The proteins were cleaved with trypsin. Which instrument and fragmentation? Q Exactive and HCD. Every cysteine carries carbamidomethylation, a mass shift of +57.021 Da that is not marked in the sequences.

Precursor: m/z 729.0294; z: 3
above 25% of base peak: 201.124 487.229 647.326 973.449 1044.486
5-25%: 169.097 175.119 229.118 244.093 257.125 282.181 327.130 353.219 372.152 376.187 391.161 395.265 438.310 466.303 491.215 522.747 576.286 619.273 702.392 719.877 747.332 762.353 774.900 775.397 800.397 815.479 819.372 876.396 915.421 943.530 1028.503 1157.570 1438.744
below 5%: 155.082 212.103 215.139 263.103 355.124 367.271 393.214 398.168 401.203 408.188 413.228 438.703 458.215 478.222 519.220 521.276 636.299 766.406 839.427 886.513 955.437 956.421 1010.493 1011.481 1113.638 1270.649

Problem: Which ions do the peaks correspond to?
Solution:
175.119 → y1
413.228 → y3
576.286 → y4
647.326 → y5
762.353 → y6
819.372 → y7
876.396 → y8
438.703 → y8(2+)
973.449 → y9
487.229 → y9(2+)
1044.486 → y10
522.747 → y10(2+)
1157.570 → y11
1270.649 → y12
1438.744 → y14
719.877 → y14(2+)
229.118 → b2
376.187 → b3
491.215 → b4
619.273 → b5
747.332 → b6
915.421 → b8
1028.503 → b9
955.437 → y9-H2O
956.421 → y9-NH3
478.222 → y9-H2O(2+)
774.900 → y15-H2O(2+)
775.397 → y15-NH3(2+)
839.427 → y16-NH3(2+)
1010.493 → b9-H2O
1011.481 → b9-NH3
201.124 → a2
155.082 → PG internal
169.097 → PA internal
212.103 → PGG internal
244.093 → DQ internal
257.125 → QQ internal
263.103 → FD internal
282.181 → PAL internal
327.130 → PGGN[Deamidated] internal
372.152 → DQQ internal
391.161 → FDQ internal
395.265 → PALI internal
398.168 → PGGN[Deamidated]A internal
466.303 → PALIA internal
519.220 → FDQQ internal

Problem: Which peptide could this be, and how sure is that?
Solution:
#1 DLFDQQPALIAPGGN[Deamidated]AYTHR (confidence 99%)

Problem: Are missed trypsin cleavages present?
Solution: No site was missed.

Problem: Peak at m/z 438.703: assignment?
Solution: m/z 438.703 is labelled y8(2+), which refers to the last 8 residues (GGNAYTHR), charge 2+.

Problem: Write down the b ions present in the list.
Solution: b2, b3, b4, b5, b6, b8 and b9.